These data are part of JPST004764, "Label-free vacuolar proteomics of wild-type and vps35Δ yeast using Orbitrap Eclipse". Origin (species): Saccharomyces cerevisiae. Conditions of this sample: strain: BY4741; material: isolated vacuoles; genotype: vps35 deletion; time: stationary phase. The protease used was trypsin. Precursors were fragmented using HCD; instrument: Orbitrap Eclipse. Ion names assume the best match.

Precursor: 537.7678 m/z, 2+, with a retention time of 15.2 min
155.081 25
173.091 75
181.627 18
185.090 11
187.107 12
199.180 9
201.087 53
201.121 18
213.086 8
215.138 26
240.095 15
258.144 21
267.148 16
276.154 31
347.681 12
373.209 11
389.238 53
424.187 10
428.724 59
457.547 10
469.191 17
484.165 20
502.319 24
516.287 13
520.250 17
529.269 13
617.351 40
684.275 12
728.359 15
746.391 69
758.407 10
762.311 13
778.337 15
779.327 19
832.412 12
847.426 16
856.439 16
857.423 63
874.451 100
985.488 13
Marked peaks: 276.154 = y2 | 389.238 = y3 | 502.319 = y4 | 617.351 = y5 | 746.391 = y6 | 874.451 = y7 | 201.087 = b2 | 258.144 = y2-H2O | 856.439 = y7-H2O | 857.423 = y7-NH3 | 428.724 = y7-H2O++ | 985.488 = y8-H2O | 173.091 = a2
Leading candidate: AEQEDIIEK, very high, 99%
Formula: C45H75N11O19
Explained intensity: 61%
Backbone bonds with an ion: 6 of 8
From protein: SWI/SNF complex subunit SWI3 (SWI3, P32591)
Location: 245-253